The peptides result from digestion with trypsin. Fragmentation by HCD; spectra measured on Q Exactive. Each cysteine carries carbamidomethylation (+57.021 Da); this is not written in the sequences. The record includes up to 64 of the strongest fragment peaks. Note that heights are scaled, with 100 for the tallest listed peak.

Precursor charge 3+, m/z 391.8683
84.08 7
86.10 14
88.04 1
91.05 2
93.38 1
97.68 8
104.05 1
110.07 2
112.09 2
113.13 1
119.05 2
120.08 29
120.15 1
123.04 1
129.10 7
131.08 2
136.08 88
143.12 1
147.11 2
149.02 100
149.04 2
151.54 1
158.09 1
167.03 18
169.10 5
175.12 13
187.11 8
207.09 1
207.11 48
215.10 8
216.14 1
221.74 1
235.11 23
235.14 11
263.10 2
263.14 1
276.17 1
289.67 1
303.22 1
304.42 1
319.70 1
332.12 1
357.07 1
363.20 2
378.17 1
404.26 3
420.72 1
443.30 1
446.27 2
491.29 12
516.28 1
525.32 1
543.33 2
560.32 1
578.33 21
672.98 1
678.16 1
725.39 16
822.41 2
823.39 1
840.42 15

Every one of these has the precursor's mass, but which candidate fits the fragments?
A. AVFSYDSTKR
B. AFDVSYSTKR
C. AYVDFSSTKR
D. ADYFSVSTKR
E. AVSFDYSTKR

Option C, AYVDFSSTKR. Number of matched b and y ions: 4 for A, 4 for B, 11 for C, 4 for D and 4 for E.

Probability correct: 99%
Ion assignments: 175.12 is y1+ | 303.22 is y2+ | 404.26 is y3+ | 491.29 is y4+ | 578.33 is y5+ | 289.67 is y5++ | 725.39 is y6+ | 363.20 is y6++ | 840.42 is y7+ | 420.72 is y7++ | 235.11 is b2+ | 158.09 is y1-NH3+ | 560.32 is y5-H2O+ | 822.41 is y7-H2O+ | 823.39 is y7-NH3+ | 207.11 is a2+ | 187.11 is int(VD-CO) | 215.10 is int(VD) | 235.14 is int(YV-CO) | 263.10 is int(DF) | 263.14 is int(YV) | 378.17 is int(YVD) | 84.08 is Imm-K-NH3 | 88.04 is Imm-D | 112.09 is Imm-R-NH3 | 120.08 is Imm-F | 136.08 is Imm-Y